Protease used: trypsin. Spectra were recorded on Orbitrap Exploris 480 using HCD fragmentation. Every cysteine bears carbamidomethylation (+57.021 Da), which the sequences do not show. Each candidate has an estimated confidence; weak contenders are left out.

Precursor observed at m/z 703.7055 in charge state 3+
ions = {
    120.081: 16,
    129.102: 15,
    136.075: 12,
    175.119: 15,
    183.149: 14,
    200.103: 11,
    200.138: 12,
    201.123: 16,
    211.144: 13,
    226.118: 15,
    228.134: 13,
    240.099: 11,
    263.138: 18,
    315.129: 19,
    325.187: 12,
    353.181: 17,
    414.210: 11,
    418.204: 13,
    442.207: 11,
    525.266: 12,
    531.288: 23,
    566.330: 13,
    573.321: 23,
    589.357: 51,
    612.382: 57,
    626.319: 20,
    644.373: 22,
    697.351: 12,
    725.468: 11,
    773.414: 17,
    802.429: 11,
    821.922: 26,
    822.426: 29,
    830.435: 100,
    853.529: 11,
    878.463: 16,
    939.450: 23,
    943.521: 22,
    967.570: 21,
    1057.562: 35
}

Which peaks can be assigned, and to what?
175.119 y1 +R; 418.204 y3 +NE; 531.288 y4 +L; 644.373 y5 +I; 773.414 y6 +E; 830.435 y7 +G; 943.521 y8 +I; 1057.562 y9 +N; 200.103 b3 +AGA; 315.129 b4 +D; 525.266 b6 +PL; 626.319 b7 +T; 697.351 b8 +A; 939.450 b10 +QN; 183.149 internal-PL-CO; 200.138 internal-NI-CO; 211.144 internal-PL; 228.134 internal-NI

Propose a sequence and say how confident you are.
1. AGADPLTAQNINIGEILNER (0.99)